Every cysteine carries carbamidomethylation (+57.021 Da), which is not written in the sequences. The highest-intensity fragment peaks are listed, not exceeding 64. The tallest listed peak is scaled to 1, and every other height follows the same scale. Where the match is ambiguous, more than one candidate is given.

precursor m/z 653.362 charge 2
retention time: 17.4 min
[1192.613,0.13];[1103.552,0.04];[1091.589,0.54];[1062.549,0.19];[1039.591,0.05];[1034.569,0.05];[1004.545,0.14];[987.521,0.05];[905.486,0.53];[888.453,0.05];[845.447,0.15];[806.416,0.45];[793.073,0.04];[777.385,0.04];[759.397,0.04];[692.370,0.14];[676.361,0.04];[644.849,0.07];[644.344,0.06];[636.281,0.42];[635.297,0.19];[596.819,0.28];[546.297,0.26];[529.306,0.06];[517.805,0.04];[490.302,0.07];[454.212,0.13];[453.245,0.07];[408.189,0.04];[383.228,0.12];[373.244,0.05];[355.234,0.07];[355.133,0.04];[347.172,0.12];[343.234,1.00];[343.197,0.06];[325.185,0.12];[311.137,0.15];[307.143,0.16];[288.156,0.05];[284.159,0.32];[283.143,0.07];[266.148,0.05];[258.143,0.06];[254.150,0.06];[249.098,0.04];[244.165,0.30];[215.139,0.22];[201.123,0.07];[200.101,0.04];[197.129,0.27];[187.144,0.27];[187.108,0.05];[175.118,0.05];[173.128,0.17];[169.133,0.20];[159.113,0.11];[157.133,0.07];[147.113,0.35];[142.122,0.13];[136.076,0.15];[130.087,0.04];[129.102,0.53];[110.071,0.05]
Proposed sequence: LTSVVNYREPK
Estimated confidence: 99%
Cleavages seen: 9 of 10
Protein: Cullin-2 (CUL2, Q13617)
Position in protein: 372-382
Ion assignments: 1091.59 y9; 905.49 y7; 129.10 y1-H2O; 806.42 y6; 147.11 y1; 284.16 b3-H2O; 244.17 y2; 596.82 y10^2; 197.13 b2-H2O; 187.14 a2; 546.30 y9^2; 215.14 b2; 1062.55 b9; 136.08 imm(Y); 1004.55 y8; 692.37 y5; 383.23 b4-H2O; 159.11 int SV-CO; 453.25 y7^2; 644.85 p-NH3^2; 529.31 y4; 288.16 int TSV; 888.45 y7-NH3; 987.52 y8-NH3; 187.11 int SV; 759.40 b7-H2O; 130.09 y1-NH3

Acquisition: Sample origin: Homo sapiens. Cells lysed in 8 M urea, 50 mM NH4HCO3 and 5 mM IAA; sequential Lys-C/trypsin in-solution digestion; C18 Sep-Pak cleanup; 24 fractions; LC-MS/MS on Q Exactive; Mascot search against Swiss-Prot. Conditions of this sample: run type: fraction series; strain: Hep3B; material: cells; health: hepatocellular carcinoma; method: Q Exactive, data-dependent LC-MS/MS; fraction: fraction 5. Precursors were fragmented using HCD.